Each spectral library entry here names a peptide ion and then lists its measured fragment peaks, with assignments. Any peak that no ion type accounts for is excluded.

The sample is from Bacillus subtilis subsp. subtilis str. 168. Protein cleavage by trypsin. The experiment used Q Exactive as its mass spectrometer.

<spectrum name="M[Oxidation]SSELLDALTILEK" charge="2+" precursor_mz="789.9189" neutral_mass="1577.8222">
<mz_array>102.055 129.102 130.086 147.113 171.076 197.128 207.080 215.139 217.062 217.082 235.075 243.135 258.143 276.154 304.096 312.155 322.106 330.166 389.240 401.200 423.154 433.140 451.148 502.322 536.235 546.218 564.231 603.370 716.461 787.491 902.519 1015.608 1128.679 1257.723 1344.767</mz_array>
<intensity_array>10.41 61.96 18.49 39.48 15.78 6.37 41.70 10.78 8.12 12.15 100.00 7.57 7.44 13.37 13.23 5.86 12.09 7.67 24.60 8.93 9.42 11.78 21.90 16.63 4.41 4.24 7.34 19.03 4.30 10.99 33.40 44.17 18.04 5.51 16.02</intensity_array>
<annotation>"imm E" "y1-H2O" "y1-NH3" "y1" "b2-CH4SO" "int(LT-H2O)" "a2" "int(LT)" "b2-H2O" "int(SE)" "b2" "int(EL)" "y2-H2O" "y2" "b3-H2O" "int(SEL-H2O)" "b3" "int(SEL)" "y3" "int(DALT)" "a4" "b4-H2O" "b4" "y4" "a5" "b5-H2O" "b5" "y5" "y6" "y7" "y8" "y9" "y10" "y11" "y12"</annotation>
</spectrum>
Confidence in the match: 0.99